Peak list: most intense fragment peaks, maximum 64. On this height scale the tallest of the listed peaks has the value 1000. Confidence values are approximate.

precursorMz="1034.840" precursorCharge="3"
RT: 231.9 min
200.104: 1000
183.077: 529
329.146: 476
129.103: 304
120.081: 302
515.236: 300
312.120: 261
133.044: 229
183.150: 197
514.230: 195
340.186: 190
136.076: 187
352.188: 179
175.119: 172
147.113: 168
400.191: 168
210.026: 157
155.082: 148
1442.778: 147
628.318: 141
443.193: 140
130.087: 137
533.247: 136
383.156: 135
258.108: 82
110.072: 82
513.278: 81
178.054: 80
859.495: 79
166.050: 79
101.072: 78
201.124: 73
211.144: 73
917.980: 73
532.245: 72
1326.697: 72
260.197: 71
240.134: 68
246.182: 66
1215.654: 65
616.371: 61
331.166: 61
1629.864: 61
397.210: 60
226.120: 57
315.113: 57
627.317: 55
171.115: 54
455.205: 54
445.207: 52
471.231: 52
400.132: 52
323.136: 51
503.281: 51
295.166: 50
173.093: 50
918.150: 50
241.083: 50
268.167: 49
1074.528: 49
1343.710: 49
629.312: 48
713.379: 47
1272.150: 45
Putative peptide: AQEAC[+57.0215]GPLEMDSALSVVQNLEKDLQEVK at M+1
Match confidence: 80%
Not ruled out: AQEAC[+57.0215]GPLEMDSALSVVQ[+0.9840]NLEKDLQEVK - 10%
Protein: Talin-1 (TLN1, Q9Y490); Species: Homo sapiens
Fragment ions for the first candidate:
101.072 imm Q
129.103 y1-H2O
130.087 y1-NH3
133.044 imm C(cam)
147.113 y1
183.077 b2-NH3
200.104 b2
246.182 y2
268.167 internal GPL
312.120 b3-NH3
315.113 internal C[+57.0215]GP
329.146 b3
340.186 internal PLE
383.156 b4-NH3
397.210 internal GPLE
471.231 internal PLEM
503.281 y4
616.371 y5
713.379 y6-H2O
859.495 y7
1215.654 y10
1326.697 y11-NH3
1343.710 y11
1442.778 y12

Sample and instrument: The sample was taken from Homo sapiens. Recorded for this sample: material: peripheral blood mononuclear cells; treatment: untreated control; extract: nuclear proteins; method: Q Exactive LC-MS/MS. The peptides come from proteins digested with trypsin. The peptide ions were fragmented by HCD.